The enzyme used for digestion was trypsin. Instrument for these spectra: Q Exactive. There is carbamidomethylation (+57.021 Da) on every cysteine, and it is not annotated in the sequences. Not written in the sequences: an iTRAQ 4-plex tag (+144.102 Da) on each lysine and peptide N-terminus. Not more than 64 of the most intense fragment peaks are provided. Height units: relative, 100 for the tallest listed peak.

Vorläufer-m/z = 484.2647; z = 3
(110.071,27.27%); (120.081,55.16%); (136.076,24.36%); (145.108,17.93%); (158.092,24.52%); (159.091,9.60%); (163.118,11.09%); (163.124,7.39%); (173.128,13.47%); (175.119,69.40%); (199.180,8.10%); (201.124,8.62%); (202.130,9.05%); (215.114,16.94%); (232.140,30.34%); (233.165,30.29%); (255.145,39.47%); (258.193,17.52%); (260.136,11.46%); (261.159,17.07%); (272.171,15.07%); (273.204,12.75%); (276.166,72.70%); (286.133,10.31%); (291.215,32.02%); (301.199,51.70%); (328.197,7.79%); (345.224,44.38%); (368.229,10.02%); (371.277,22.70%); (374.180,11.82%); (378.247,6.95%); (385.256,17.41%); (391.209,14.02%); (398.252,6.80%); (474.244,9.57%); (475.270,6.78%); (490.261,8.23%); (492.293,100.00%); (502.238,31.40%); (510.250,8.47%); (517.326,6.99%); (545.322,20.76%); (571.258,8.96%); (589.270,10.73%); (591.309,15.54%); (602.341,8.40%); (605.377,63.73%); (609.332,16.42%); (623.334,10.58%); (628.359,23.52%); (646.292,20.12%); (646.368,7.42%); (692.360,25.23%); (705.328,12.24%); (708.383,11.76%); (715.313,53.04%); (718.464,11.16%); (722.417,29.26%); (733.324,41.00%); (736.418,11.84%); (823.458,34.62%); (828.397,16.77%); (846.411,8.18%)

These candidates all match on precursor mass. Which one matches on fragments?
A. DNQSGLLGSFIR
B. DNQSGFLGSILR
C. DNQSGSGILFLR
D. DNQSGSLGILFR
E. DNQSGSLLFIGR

Answer: E

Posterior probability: 99%
Annotation:
120.081 → immonium F
145.108 → cleaved tag
158.092 → y_1-NH3
173.128 → internal SL-CO
175.119 → y_1
201.124 → internal SL
215.114 → y_2-NH3
232.140 → y_2
233.165 → internal LF-CO
260.136 → b_1
261.159 → internal LF
328.197 → y_3-NH3
345.224 → y_3
374.180 → b_2
474.244 → a_3
492.293 → y_4
502.238 → b_3
571.258 → b_4-H2O
589.270 → b_4
605.377 → y_5
646.292 → b_5
705.328 → a_6
715.313 → b_6-H2O
718.464 → y_6
733.324 → b_6
828.397 → b_7-H2O
846.411 → b_7